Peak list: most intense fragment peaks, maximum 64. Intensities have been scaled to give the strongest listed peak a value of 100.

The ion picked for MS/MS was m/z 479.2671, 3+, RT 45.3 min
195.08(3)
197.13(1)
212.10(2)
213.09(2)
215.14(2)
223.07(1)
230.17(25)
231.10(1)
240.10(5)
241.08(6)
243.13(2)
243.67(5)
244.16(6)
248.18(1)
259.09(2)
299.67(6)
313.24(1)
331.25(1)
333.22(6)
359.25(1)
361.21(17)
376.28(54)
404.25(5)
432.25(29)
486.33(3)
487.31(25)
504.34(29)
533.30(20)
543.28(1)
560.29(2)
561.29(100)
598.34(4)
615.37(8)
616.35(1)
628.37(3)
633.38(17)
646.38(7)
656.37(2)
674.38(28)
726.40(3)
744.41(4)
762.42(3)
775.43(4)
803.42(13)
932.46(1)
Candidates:
#1 [TMT6plex]-MAELEEQK[TMT6plex]	very strong, 99%
Elemental formula: C56[13C]8H108N12[15N]2O20S
Mass error: +0.0 ppm
Share of listed intensity explained: 91%
Cleavages seen: 7 of 7
Protein match: Glycerol-3-phosphate dehydrogenase (Gpo1, Q7K569)
Position in protein: 699-706
Species: Drosophila melanogaster
Order not fixed by the main ion series: none
Identified fragments:
mz,ion
215.14,int. EL-CO
230.17,cleaved tag
231.10,int. EE-CO
241.08,int. EE-H2O
243.13,int. EL
244.16,y2-NH3++
259.09,int. EE
333.22,a1
359.25,y1-NH3
361.21,b1
376.28,y1
404.25,a2
432.25,b2
486.33,y2-H2O
487.31,y2-NH3
504.34,y2
533.30,a3
543.28,b3-H2O
561.29,b3
615.37,y3-H2O
616.35,y3-NH3
633.38,y3
646.38,a4
656.37,b4-H2O
674.38,b4
744.41,y4-H2O
762.42,y4
775.43,a5
803.42,b5
932.46,b6

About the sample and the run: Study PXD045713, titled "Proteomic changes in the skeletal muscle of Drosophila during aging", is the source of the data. In terms of species, the sample is from Drosophila melanogaster. Recorded for this sample: run type: fraction series; strain: w1118; material: thorax (skeletal muscle), male; mixed conditions: age 1 week and 8 weeks; fraction: 6. The proteins underwent trypsin digestion. Mass spectrometer: Orbitrap Fusion. Fragmentation method: HCD.